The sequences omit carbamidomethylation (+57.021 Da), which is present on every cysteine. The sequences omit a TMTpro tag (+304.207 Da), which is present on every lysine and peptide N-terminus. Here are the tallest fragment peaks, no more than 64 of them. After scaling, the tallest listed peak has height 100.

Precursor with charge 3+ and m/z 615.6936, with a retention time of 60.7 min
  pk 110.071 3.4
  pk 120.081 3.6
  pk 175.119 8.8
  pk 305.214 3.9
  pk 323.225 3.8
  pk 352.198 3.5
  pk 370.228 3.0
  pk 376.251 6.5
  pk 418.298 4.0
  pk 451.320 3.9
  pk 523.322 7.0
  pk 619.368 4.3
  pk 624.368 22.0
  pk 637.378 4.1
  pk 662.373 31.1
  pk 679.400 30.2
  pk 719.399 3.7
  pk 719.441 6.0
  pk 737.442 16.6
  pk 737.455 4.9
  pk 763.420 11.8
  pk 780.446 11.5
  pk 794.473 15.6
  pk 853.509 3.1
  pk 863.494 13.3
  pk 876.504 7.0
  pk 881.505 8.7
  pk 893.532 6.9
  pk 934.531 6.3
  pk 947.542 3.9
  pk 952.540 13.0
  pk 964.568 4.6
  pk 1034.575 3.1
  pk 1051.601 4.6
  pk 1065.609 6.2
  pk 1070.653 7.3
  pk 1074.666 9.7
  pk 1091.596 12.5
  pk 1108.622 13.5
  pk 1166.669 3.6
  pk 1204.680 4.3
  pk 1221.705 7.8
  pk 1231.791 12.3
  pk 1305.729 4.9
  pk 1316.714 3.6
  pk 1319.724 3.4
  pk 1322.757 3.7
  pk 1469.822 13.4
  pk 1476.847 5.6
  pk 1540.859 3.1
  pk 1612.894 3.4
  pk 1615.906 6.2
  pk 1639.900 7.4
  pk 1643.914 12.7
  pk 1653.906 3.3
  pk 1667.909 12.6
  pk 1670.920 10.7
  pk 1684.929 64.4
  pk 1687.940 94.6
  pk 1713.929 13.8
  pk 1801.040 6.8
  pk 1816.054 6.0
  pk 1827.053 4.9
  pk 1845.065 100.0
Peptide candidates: {"AFTLGSALTPGRPPR": "99%"}
Mods: only the fixed ones | Molecular formula: C77[13C]7H138N22[15N]2O22 | Calculated mass: 1844.0593 Da | Mass error: -0.2 ppm | Matched intensity: 55% | Cleavages seen: 11 of 14 | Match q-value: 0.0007 | Measured neutral mass: 1844.059 Da
Peak assignments:
1845.065  precursor+
662.373  y6-NH3+
679.400  y6+
624.368  b3+
794.473  b5+
1108.622  y11+
1469.822  y14+
863.494  b6-H2O+
952.540  b7+
1091.596  y11-NH3+
763.420  y7-NH3+
780.446  y7+
175.119  y1+
881.505  b6+
1221.705  y12+
523.322  b2+
876.504  y8-NH3+
893.532  y8+
376.251  b1+
934.531  b7-H2O+
719.441  b4-H2O+
1476.847  b12+
1305.729  y13-NH3+
737.455  b4+
964.568  y9+
1051.601  y10+
1204.680  y12-NH3+
305.214  tag ion
947.542  y9-NH3+
1322.757  y13+
120.081  imm. F
1166.669  b9+
352.198  y3-NH3+
853.509  a6+
1034.575  y10-NH3+

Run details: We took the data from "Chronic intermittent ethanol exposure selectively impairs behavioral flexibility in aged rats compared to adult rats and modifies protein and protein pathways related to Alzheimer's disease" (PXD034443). The sample was taken from Rattus norvegicus. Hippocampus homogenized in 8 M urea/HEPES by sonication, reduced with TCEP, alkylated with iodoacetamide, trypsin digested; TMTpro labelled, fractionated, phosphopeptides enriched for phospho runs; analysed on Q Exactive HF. Recorded for this sample: material: hippocampus; time: aged (70 weeks old at start); tmt mix: ethanol gavage and water gavage rats; fraction: 21. The digesting enzyme was trypsin. Mass spectrometer used: Q Exactive HF.